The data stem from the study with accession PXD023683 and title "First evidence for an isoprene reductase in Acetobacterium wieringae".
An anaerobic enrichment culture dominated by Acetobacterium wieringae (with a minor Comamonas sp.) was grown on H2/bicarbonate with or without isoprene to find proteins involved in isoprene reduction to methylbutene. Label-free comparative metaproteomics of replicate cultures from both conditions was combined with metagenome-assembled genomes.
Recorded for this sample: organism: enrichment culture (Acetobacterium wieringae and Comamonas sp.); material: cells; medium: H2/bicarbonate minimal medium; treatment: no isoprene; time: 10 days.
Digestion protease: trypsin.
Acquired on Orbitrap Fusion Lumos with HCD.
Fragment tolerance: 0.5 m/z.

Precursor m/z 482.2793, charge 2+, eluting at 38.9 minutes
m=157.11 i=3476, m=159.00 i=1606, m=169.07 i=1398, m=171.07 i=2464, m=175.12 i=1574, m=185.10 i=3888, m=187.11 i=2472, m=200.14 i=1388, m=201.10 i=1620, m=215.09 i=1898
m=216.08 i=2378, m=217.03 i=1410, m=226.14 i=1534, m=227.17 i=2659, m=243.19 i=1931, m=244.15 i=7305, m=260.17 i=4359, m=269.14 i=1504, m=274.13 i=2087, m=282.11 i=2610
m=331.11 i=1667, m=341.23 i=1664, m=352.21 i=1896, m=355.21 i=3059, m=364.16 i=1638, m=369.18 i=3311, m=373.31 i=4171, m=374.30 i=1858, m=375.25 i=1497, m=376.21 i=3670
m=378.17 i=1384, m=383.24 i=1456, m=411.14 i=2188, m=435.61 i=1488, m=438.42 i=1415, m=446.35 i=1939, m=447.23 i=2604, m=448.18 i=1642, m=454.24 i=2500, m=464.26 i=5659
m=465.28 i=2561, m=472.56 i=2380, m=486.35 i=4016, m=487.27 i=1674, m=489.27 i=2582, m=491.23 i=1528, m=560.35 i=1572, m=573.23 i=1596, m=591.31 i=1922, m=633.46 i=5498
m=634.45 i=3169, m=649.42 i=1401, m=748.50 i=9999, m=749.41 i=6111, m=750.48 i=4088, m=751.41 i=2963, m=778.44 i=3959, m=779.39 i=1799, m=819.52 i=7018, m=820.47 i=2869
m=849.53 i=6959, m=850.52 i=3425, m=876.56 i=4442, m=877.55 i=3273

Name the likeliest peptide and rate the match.
1. SGADFLLIK (99%)

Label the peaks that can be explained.
216.08 → b3
243.19 → y2-NH3
260.17 → y2
331.11 → b4
355.21 → y3-H2O
373.31 → y3
486.35 → y4
487.27 → y4 M+1
573.23 → b6-H2O
591.31 → b6
633.46 → y5
748.50 → y6
749.41 → y6 M+1
819.52 → y7
820.47 → y7 M+1
876.56 → y8

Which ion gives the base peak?
Assignment for m/z 748.50: y6, i.e. the last 6 residues (DFLLIK), charge 1+.

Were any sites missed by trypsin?
Zero missed sites.